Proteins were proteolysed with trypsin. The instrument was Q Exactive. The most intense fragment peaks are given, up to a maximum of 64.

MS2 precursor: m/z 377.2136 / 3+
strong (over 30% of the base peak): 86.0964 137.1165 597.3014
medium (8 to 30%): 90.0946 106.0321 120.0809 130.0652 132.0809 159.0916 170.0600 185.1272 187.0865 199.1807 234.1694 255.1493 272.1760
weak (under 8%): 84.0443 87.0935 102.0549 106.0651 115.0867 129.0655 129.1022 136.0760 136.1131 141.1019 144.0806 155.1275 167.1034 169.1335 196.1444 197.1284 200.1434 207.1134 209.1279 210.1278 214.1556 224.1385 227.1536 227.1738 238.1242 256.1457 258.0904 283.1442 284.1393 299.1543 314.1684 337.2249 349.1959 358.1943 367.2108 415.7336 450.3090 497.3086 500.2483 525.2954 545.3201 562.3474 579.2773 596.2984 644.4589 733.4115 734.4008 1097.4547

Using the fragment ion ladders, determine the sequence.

Given a precursor m/z of 377.2136 and a charge of 3+, the neutral mass equals 1128.619 Da.

y series (read from the C-terminus; start 19.018, water plus a proton):
y1 185.1272: +166.1094 = R(+10.01)
y2 314.1684: +129.0412 = E
y3 500.2483: +186.0799 = W
y4 597.3014: +97.0531 = P
y5 733.4115: +136.1101 = K(+8.01)
Interval from the last y ion to the full peptide (MH+): 396.21 = an unread stretch

These singly charged ions give only part of the sequence: <396.21>K(+8)PWER(+10).

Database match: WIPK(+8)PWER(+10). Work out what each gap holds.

396.21 = WIP (calculated 396.216)
Its calculated mass is 1128.620 Da, and the precursor gives 1128.619.

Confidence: 0.99
Fragment assignments:
y1 +R(+10) 185.1272
y2 +E 314.1684
y3 +W 500.2483
y4 +P 597.3014
y4²⁺ 299.1543
y5 +K(+8) 733.4115
y5²⁺ 367.2108
y6²⁺ +P 415.7336
a2 272.1760
Imm-E-H2O 84.0443
Imm-L/I 86.0964
Imm-E 102.0549
Imm-W 159.0916